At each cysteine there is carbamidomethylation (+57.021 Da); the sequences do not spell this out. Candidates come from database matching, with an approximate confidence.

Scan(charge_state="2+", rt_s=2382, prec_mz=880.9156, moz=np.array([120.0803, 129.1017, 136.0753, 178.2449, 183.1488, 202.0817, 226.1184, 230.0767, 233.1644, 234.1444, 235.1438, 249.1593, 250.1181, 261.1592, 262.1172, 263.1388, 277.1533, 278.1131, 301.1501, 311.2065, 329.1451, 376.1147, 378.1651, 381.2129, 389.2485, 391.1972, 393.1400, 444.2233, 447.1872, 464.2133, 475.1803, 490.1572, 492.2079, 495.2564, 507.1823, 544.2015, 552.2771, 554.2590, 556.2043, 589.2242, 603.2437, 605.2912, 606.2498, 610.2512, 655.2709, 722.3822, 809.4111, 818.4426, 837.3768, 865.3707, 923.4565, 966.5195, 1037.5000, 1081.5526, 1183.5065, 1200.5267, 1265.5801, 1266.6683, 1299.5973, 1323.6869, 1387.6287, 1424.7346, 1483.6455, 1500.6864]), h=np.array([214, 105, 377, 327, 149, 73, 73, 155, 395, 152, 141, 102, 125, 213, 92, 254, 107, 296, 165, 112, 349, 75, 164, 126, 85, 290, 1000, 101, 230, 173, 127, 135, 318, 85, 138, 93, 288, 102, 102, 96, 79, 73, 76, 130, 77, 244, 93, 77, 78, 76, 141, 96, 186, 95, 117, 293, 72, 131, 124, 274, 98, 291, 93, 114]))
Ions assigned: 234.1444 -> y2; 381.2129 -> y3; 495.2564 -> y4; 552.2771 -> y5; 722.3822 -> y7; 809.4111 -> y8; 923.4565 -> y9; 1037.5000 -> y10; 1200.5267 -> y11; 1299.5973 -> y12; 261.1592 -> b2; 129.1017 -> y1-H2O; 1183.5065 -> y11-NH3; 1483.6455 -> y14-NH3; 444.2233 -> b4-H2O; 233.1644 -> a2; 301.1501 -> int. NSV; 120.0803 -> Imm-F
Top hit: LFNSVM[Dioxidation]NNSGLGNFSK 0.90
Modified residues: dioxidation on M6
Elemental formula: C75H117N21O26S
Calculated monoisotopic mass: 1759.8199 Da
Error: -1.9 ppm
Order not fixed by the main ion series: L1-F2, N3-S4, G10-L11, S15-K16

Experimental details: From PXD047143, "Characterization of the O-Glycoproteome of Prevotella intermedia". Taxon: Prevotella intermedia ATCC 25611 = DSM 20706. Cleavage enzyme: trypsin. Instrument = Orbitrap Fusion Lumos.